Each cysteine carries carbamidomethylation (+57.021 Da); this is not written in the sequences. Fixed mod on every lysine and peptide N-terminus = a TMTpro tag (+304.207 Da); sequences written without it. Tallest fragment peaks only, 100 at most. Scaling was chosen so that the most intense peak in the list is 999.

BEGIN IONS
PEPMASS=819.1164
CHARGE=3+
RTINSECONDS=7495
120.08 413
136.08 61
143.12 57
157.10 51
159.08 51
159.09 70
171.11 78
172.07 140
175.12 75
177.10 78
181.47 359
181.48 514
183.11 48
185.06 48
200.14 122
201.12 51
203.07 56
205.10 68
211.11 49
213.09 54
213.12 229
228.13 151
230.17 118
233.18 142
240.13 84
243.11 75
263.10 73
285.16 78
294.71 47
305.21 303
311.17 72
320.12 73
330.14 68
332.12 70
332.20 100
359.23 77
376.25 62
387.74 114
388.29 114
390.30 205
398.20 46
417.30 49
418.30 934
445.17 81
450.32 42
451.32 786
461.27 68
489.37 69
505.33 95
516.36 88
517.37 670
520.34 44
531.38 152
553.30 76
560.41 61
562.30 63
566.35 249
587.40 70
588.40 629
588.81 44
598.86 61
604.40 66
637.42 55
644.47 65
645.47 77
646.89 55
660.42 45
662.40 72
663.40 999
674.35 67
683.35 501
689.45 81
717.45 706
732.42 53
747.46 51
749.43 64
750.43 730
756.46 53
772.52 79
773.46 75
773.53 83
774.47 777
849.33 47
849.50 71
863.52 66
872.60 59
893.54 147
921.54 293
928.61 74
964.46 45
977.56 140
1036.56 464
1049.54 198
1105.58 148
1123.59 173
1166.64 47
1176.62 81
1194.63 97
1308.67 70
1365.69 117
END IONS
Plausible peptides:
1. LVAEGFDSANGINISPDK (0.99)
PTMs: only the fixed ones
Formula: C96[13C]14H177N23[15N]4O35
Monoisotopic mass: 2454.3251 Da
Precursor neutral mass: 2454.327 Da
Order not fixed by the main ion series: none
Annotation:
* 451.32 = y1 +K
* 566.35 = y2 +D
* 663.40 = y3 +P
* 332.20 = y3++
* 750.43 = y4 +S
* 863.52 = y5 +I
* 977.56 = y6 +N
* 418.30 = b1 +L
* 517.37 = b2 +V
* 588.40 = b3 +A
* 717.45 = b4 +E
* 774.47 = b5 +G
* 921.54 = b6 +F
* 1036.56 = b7 +D
* 1123.59 = b8 +S
* 1194.63 = b9 +A
* 1308.67 = b10 +N
* 1365.69 = b11 +G
* 732.42 = y4-H2O
* 756.46 = b5-H2O
* 1105.58 = b8-H2O
* 1176.62 = b9-H2O
* 390.30 = a1
* 489.37 = a2
* 560.41 = a3
* 689.45 = a4
* 893.54 = a6
* 1166.64 = a9
* 143.12 = internal-VA-CO
* 159.08 = internal-SA
* 171.11 = internal-VA
* 172.07 = internal-NG
* 177.10 = internal-GF-CO
* 183.11 = internal-IS-H2O
* 185.06 = internal-DS-H2O
* 200.14 = internal-IN-CO
* 201.12 = internal-IS
* 203.07 = internal-DS
* 205.10 = internal-GF
* 213.09 = internal-PD
* 228.13 = internal-IN
* 243.11 = internal-ANG
* 263.10 = internal-FD
* 285.16 = internal-NGI
* 320.12 = internal-GFD
* 330.14 = internal-SANG
* 120.08 = imm(F)
* 305.21 = intact tag

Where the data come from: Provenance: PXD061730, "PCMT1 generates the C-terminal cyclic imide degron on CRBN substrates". Organisms in this study: Homo sapiens and Mus musculus. Sample details: run type: fraction series; material: hippocampus; tmt channels: wild type and Crbn knockout mice (4 each); fraction: 7. Enzyme: trypsin. Instrument and fragmentation method: Orbitrap Eclipse, HCD.